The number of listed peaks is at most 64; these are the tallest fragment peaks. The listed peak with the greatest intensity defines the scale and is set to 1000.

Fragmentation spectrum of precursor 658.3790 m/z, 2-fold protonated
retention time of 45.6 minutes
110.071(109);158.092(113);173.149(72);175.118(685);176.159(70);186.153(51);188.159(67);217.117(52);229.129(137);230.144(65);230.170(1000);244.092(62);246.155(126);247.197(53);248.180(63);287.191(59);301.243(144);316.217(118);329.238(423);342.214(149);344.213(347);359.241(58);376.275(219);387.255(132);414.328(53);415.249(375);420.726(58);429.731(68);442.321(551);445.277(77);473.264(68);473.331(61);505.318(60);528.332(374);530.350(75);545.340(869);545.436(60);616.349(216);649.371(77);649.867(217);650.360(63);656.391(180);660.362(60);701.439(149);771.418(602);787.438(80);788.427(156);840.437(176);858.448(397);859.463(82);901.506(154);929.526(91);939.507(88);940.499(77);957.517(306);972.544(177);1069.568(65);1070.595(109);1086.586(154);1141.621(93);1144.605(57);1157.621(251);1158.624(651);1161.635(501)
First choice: [+229.1629]-NALQDSVLAR
Probability: 99%
Alternatives: none
Formula: C53[13C]4H99N16[15N]O18
Monoisotopic mass: 1314.7459 Da
Intensity explained: 60%
Backbone bonds with an ion: 9 of 9
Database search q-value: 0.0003
Protein: Utrophin (Utrn, E9Q6R7)
Species: Mus musculus
Measured neutral mass: 1314.743 Da
Stretches of unproven order: none
Ion assignments: cleaved tag 230.170 | y5 545.340 | y1 175.118 | b5 771.418 | b6 858.448 | b2 415.249 | b3 528.332 | b1 344.213 | b7 957.517 | p-NH3++ 649.867 | b4 656.391 | y9 972.544 | b6-H2O 840.437 | y7 788.427 | y8 901.506 | y3-NH3 342.214 | y2-NH3 229.129 | a2 387.255 | y2 246.155 | a1 316.217 | y1-NH3 158.092 | b8 1070.595 | a7 929.526 | b7-H2O 939.507 | b7-NH3 940.499 | p-H2O++ 649.371 | internal-QD 244.092 | y6 660.362 | y3 359.241

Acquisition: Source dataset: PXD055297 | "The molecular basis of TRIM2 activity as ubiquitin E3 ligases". The study covers Homo sapiens and Mus musculus. Sample details: method: TMT isobaric labelling, high pH reversed-phase fractionation, nanoLC-MS/MS DDA; fraction: fraction 10. Protease used: trypsin. Acquired with HCD fragmentation.